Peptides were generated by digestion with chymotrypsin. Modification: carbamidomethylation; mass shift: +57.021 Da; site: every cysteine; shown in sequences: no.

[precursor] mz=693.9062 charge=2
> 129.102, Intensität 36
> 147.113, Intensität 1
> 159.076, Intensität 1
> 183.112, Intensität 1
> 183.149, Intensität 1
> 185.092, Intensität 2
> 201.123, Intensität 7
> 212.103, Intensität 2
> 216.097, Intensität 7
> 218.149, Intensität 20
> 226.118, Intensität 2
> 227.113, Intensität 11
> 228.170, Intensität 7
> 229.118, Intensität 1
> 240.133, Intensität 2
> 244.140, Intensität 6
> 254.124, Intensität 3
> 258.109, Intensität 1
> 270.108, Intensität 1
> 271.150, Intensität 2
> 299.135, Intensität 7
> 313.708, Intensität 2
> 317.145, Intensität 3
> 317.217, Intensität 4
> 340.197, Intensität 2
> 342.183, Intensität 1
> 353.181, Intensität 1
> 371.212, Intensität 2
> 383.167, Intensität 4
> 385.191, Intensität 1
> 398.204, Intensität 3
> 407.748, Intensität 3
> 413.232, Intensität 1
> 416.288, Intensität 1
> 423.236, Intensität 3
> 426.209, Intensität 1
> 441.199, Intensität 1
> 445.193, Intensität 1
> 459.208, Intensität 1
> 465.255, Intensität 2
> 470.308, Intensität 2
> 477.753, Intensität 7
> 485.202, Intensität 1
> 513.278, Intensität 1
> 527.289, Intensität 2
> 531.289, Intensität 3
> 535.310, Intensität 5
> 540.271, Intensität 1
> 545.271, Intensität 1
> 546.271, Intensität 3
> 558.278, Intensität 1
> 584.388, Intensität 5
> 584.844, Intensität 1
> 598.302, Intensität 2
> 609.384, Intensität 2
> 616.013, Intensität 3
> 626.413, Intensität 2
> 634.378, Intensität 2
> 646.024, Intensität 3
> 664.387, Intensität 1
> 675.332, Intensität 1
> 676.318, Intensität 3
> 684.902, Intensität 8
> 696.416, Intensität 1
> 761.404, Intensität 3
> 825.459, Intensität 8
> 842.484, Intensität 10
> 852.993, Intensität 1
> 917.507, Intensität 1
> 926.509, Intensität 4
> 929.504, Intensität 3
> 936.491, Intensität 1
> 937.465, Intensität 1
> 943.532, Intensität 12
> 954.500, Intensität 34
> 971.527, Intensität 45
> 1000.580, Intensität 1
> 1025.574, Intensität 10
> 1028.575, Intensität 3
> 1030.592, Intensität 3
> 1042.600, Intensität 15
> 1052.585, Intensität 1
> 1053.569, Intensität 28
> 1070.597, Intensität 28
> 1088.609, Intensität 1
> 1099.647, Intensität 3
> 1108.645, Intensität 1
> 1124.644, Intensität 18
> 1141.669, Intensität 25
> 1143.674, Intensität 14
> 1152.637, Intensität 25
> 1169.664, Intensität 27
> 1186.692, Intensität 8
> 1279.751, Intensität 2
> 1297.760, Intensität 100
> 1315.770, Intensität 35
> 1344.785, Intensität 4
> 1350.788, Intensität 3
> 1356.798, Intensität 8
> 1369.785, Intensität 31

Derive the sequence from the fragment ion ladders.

At charge 2+, a precursor m/z of 693.9062 gives a neutral mass of 1385.798 Da.

y ions read from the C-terminal end; the starting point is water plus a proton (19.018):
y2 218.149: +199.131 = a gap that may be A + K (this step gives no order)
y3 317.217: +99.068 = V
y4 416.288: +99.071 = V
y ion 761.404: +345.116 = a gap (residues unknown)
y ion 917.507: +156.103 = R
y ion 1030.592: +113.085 = L/I
y ion 1143.674: +113.082 = L/I
The gap from the last y ion to the whole peptide (MH+) is 243.13, which corresponds to a gap that may be D + K, or R + S (this step gives no order)

b series, read from the N-terminus, starting from a proton (1.007):
b2 244.140: +243.133 = a gap that may be D + K, or R + S (this step gives no order)
b4 470.308: +226.168 = a gap consistent with L/I + L/I
b5 626.413: +156.105 = R
b7 842.484: +216.071 = a gap that may be D + T, or E + S (this step gives no order)
b8 971.527: +129.043 = E
b9 1070.597: +99.070 = V
b10 1169.664: +99.067 = V
b11 1297.760: +128.096 = K
Subtract the last b ion from the whole peptide (MH+, less water): 71.03 = A

Result: [243.133]LLR[216.071]EVVKA, incomplete where a mass is shown. L is written for L/I.

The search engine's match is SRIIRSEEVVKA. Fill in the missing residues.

SR accounts for the 243.133 gap (calc. 243.133).
SE accounts for the 216.071 gap (calc. 216.075).
The peptide's calculated mass is 1385.799 Da.

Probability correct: 99%
Interpreted peaks: 1297.760 b11; 971.527 b8; 954.500 b8-17; 1053.569 b9-17; 1070.597 b9; 1169.664 b10; 1152.637 b10-17; 1141.669 a10; 218.149 y2; 1042.600 a9; 1143.674 y10; 943.532 a8; 227.113 b2-17; 842.484 b7; 684.902 p-18^2; 825.459 b7-17; 228.170 internal VK; 201.123 y2-17; 477.753 b8-17^2; 244.140 b2; 317.217 y3; 1030.592 y9; 761.404 y7; 340.197 b3-17; 1279.751 b11-18; 609.384 b5-17; 626.413 b5; 470.308 b4; 527.289 b9-17^2; 416.288 y4; 917.507 y8; 445.193 internal SEEV; 696.416 b6-17; 1052.585 b9-18; 229.118 internal EV; 413.232 b7-17^2